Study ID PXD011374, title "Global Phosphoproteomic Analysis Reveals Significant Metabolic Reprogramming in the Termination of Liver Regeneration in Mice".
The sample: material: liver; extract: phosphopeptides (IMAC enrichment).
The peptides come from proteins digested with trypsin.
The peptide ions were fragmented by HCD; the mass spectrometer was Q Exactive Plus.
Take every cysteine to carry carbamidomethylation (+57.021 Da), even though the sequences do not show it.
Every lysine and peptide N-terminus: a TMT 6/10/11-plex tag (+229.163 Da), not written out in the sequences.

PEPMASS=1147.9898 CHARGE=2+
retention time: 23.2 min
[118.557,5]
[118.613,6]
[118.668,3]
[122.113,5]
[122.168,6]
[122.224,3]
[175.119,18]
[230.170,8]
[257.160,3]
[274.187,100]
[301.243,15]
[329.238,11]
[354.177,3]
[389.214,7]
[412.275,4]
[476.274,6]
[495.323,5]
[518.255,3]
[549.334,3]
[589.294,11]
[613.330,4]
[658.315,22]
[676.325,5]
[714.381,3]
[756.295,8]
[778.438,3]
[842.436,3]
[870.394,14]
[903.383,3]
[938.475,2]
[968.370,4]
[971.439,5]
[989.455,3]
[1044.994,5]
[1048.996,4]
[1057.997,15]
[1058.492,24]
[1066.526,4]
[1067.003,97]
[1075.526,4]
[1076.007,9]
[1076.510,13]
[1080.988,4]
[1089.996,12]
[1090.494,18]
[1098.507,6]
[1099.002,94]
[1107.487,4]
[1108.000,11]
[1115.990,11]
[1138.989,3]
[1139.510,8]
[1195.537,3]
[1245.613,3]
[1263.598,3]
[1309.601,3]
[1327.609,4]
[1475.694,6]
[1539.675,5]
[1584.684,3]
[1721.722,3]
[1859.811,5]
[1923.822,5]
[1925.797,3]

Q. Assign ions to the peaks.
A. 175.119 y1+ +R, 274.187 y2+ +V, 389.214 y3+ +D, 518.255 y4+ +E, 589.294 y5+ +A, 756.295 y6+ +S(ph), 968.370 y8+ +PD, 329.238 b1+ +V, 476.274 b2+ +M(ox), 613.330 b3+ +H, 714.381 b4+ +T, 842.436 b5+ +Q, 1327.609 b9+, 1539.675 b11+ +PD, 257.160 y2-NH3+, 658.315 y6-H3PO4+, 870.394 y8-H3PO4+, 971.439 y9-H3PO4+, 1195.537 y11-H3PO4+, 1584.684 y14-H3PO4+, 1721.722 y15-H3PO4+, 412.275 b2-CH4SO+, 549.334 b3-CH4SO+, 778.438 b5-CH4SO+, 938.475 b6-CH4SO+, 1075.526 b7-CH4SO+, 1309.601 b9-H2O+, 1475.694 b11-CH4SO+, 1923.822 b15-H3PO4+, 301.243 a1+, 1099.002 parent-H3PO4++, 1115.990 parent-CH4SO++, 1138.989 parent-H2O++, 230.170 intact tag

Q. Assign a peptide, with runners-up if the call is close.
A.
1. VM(ox)HTQCHSTPDS(ph)AEDVR (near certain)

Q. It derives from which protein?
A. Alpha-2-HS-glycoprotein (Ahsg, P29699), residues 127 to 143.